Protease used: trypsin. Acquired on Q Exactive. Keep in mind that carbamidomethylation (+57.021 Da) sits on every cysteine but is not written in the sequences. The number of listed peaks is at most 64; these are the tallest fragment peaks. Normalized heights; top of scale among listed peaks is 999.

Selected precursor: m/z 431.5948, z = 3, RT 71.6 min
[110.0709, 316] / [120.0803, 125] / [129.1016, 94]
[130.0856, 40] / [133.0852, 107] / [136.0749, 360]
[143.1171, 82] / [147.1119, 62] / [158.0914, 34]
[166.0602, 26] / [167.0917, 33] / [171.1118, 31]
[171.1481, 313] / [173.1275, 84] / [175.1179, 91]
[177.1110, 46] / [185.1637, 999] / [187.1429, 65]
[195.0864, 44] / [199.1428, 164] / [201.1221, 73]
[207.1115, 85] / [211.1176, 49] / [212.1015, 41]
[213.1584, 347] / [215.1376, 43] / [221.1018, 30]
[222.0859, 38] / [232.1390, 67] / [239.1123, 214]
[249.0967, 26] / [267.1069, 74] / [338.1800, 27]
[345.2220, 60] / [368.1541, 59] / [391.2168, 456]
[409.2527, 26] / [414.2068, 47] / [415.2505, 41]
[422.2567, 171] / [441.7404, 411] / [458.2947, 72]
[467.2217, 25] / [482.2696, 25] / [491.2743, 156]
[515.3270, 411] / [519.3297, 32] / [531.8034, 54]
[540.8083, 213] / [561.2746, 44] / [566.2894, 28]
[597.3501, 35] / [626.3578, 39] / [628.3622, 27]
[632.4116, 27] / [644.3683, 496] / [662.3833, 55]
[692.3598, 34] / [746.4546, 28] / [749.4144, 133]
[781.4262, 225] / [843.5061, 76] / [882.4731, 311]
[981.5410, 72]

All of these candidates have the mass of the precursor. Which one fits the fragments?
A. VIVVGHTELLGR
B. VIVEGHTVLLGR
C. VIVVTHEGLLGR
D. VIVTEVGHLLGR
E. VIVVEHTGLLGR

C

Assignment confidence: almost certain, 99%
Fragment ions: a2 at 185.1637, y6 at 644.3683, y7++ at 391.2168, y8++ at 441.7404, y5 at 515.3270, b2 at 213.1584, Imm-H at 110.0709, internal VV-CO at 171.1481, y8 at 882.4731, y7 at 781.4262, internal TH at 239.1123, y10++ at 540.8083, internal VV at 199.1428, y9++ at 491.2743, y1 at 175.1179, internal VT-CO at 173.1275, internal GL-CO at 143.1171, internal HE at 267.1069, internal VT at 201.1221, y9 at 981.5410, y2 at 232.1390, y3 at 345.2220, internal THE at 368.1541, y10-H2O++ at 531.8034, internal TH-CO at 211.1176, y6-H2O at 626.3578, y11++ at 597.3501, y1-NH3 at 158.0914, internal GL at 171.1118, internal TH-H2O at 221.1018, internal VTH at 338.1800, internal HE-H2O at 249.0967, internal VTHE at 467.2217, y9-H2O++ at 482.2696